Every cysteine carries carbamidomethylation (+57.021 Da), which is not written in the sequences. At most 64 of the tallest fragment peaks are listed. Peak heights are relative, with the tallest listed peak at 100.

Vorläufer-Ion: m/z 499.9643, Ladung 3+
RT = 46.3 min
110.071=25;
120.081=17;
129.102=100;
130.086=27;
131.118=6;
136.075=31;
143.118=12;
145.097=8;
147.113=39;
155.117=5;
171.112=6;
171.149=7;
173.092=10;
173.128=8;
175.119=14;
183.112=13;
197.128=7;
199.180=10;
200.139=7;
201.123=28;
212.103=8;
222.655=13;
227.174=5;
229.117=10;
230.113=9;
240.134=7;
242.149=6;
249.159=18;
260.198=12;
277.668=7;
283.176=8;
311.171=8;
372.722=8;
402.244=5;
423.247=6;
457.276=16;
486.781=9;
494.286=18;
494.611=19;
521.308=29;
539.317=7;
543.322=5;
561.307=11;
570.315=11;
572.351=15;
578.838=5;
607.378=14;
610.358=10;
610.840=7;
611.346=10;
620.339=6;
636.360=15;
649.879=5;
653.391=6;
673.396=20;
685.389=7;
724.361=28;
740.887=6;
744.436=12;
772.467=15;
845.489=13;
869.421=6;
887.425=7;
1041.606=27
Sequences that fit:
#1 KAGTVPVTHFTVIK (99%)
Modifications: none
Theoretical neutral mass: 1496.8715 Da
Bond coverage: 10 of 13
Stretches of unproven order: G3-V5, F10-T11
Assignments:
* 110.071 = imm H
* 120.081 = b3-H2O(2+)
* 129.102 = y1-H2O
* 130.086 = y1-NH3
* 147.113 = y1
* 173.128 = int. TV-CO
* 183.112 = b2-NH3
* 197.128 = int. VP
* 200.139 = b2
* 201.123 = int. TV
* 212.103 = int. AGT-H2O
* 230.113 = int. AGT
* 240.134 = b3-NH3
* 260.198 = y2
* 277.668 = b6(2+)
* 372.722 = y6(2+)
* 423.247 = y7(2+)
* 457.276 = b5
* 494.286 = precursor-NH3(3+)
* 521.308 = y9(2+)
* 561.307 = b11-H2O(2+)
* 570.315 = b11(2+)
* 607.378 = y5
* 610.840 = b12-H2O(2+)
* 611.346 = b12-H2O(2+)+i
* 636.360 = b7-NH3
* 649.879 = y12(2+)
* 653.391 = b7
* 685.389 = y13(2+)
* 744.436 = y6
* 845.489 = y7
* 1041.606 = y9

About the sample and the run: Digestion protease: trypsin.